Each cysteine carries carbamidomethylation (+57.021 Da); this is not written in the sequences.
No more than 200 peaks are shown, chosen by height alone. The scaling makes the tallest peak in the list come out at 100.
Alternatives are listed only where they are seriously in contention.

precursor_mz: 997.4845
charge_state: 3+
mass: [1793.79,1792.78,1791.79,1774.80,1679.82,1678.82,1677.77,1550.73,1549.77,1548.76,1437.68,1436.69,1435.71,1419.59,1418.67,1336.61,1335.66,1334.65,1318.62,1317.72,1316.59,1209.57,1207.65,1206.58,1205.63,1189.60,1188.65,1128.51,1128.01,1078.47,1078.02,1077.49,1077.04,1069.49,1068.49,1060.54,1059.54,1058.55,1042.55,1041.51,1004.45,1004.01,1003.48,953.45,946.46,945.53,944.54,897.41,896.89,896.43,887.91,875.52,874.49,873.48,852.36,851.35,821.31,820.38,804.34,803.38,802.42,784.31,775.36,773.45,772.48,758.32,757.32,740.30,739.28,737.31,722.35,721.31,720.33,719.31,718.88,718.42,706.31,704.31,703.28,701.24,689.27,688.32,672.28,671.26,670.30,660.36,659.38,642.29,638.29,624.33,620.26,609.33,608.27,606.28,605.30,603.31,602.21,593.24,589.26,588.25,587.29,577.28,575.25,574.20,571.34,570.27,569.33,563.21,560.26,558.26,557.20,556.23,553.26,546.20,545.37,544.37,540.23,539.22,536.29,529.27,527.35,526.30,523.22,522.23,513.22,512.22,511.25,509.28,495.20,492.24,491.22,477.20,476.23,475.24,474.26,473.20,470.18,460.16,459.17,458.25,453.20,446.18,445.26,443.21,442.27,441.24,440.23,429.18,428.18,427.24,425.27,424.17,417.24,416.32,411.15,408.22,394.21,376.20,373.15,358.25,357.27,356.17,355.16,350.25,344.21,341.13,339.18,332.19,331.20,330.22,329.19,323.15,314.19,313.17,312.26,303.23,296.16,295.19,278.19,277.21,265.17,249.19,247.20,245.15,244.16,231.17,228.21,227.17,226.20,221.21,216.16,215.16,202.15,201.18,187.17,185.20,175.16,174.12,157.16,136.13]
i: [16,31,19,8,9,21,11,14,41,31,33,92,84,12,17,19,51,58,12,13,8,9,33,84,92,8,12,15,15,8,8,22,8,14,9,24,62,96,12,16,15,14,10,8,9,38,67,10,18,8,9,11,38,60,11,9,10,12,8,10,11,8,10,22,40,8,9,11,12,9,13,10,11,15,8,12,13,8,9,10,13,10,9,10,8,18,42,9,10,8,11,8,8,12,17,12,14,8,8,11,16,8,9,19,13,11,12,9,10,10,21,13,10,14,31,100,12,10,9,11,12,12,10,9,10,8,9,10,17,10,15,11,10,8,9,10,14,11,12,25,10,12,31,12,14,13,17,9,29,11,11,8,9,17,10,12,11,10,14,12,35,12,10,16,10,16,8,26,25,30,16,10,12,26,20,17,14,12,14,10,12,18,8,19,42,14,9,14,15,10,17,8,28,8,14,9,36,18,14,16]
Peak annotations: {"175.16": "y1 +R", "303.23": "y2 +K", "416.32": "y3 +I", "544.37": "y4 +Q", "659.38": "y5 +D", "772.48": "y6 +L", "873.48": "y7 +T", "944.54": "y8 +A", "1058.55": "y9 +N", "1205.63": "y10 +F", "1334.65": "y11 +E", "1435.71": "y12 +T", "1548.76": "y13 +L", "1677.77": "y14 +E", "896.43": "y15++ +N", "1003.48": "y17++ +TI", "1077.04": "y18++ +F", "202.15": "b2 +NS", "445.26": "b4 +QD", "574.20": "b5 +E", "737.31": "b6 +Y", "526.30": "y4-H2O", "642.29": "y5-NH3", "1041.51": "y9-NH3", "1188.65": "y10-NH3", "557.20": "b5-NH3", "718.42": "y12++ or y18+++", "136.13": "imm. Y", "446.18": "b4 isotope", "545.37": "y4 isotope", "575.25": "b5 isotope", "660.36": "y5 isotope", "773.45": "y6 isotope", "874.49": "y7 isotope", "945.53": "y8 isotope", "1042.55": "y9-NH3 isotope", "1189.60": "y10-NH3 isotope", "1206.58": "y10 isotope", "1335.66": "y11 isotope", "1436.69": "y12 isotope"}
Top candidate: NSQDEYTFTINELTEFNATLDQIKR
Conf.: 99%
Lower-ranked matches: none
Modified residues: none | Elemental formula: C130H200N34O47 | Error: +0.4 ppm | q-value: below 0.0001 | Protein's organism: Trichodesmium erythraeum

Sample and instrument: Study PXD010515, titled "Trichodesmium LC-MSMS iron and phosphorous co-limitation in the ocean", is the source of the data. Sample species: Trichodesmium erythraeum IMS101. Protein cleavage by trypsin. The peptides were measured on Orbitrap Fusion. Fragment m/z values are accurate only to about 0.5.